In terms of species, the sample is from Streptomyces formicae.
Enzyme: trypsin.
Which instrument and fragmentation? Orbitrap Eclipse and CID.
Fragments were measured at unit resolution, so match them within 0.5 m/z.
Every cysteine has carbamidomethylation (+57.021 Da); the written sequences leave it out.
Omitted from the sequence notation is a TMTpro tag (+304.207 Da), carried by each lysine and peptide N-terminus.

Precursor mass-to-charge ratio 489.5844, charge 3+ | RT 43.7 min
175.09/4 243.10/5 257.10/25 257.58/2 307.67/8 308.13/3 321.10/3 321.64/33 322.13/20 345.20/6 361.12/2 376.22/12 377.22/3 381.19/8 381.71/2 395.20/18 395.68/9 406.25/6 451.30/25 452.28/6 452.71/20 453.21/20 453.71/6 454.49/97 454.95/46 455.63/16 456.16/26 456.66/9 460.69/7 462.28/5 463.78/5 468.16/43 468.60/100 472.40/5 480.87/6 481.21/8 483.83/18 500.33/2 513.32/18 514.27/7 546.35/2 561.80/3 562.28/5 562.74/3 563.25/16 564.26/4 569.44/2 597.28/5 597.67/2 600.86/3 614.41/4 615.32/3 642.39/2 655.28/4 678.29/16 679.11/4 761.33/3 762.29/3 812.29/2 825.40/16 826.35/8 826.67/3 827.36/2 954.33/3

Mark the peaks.
* 468.60 = y8-H2O 2+
* 321.64 = b3 2+
* 257.10 = y2-NH3 or b2 2+
* 453.21 = b5 2+
* 513.32 = b2
* 483.83 = p-H2O 3+
* 395.20 = b4 2+
* 678.29 = y6
* 563.25 = y5
* 825.40 = y7
* 376.22 = b1
* 826.35 = y7 isotope
* 514.27 = b2 isotope
* 345.20 = y3
* 597.28 = b8 2+
* 175.09 = y1
* 614.41 = a3
* 679.11 = y6 isotope
* 564.26 = y5 isotope
* 954.33 = y8
* 561.80 = b7 2+
* 377.22 = b1 isotope
* 642.39 = b3

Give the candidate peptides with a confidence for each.
AHEFDAM[Oxidation]AVR - 0.99

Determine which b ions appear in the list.
b1, b2, b3, b4, b5, b7 and b8.

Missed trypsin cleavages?
No missed cleavages.

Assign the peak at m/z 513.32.
The ion at m/z 513.32 is b2, corresponding to the first 2 residues (AH), charge 1+.